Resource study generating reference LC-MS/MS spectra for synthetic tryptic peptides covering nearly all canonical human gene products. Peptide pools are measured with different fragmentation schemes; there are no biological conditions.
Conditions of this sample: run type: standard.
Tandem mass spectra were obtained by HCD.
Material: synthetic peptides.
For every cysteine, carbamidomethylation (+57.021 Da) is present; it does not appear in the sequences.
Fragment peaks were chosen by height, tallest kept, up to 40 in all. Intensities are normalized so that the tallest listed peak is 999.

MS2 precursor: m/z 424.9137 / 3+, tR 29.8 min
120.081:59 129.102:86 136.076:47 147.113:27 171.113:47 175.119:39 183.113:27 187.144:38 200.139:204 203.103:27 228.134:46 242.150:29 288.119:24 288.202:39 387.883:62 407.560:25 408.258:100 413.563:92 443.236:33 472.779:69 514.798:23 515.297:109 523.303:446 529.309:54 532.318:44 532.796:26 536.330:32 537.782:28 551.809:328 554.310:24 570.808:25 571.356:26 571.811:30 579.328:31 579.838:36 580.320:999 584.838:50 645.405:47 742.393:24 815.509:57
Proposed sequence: NITEGLLTQKR, probability 0.99
PTMs: none | Chemical formula: C54H97N17O18 | Calculated mass: 1271.7197 Da | Explained intensity: 33% | Precursor neutral mass: 1271.719 Da | Order not shown by the fragments: N1-I2, G5-L6, T8-K10
Matched peaks: 175.119 [y1] | 532.318 [y4] | 645.405 [y5] | 815.509 [y7] | 408.258 [y7++] | 472.779 [y8++] | 523.303 [y9++] | 228.134 [b2] | 515.297 [y4-NH3] | 200.139 [a2] | 288.119 [internal TEG]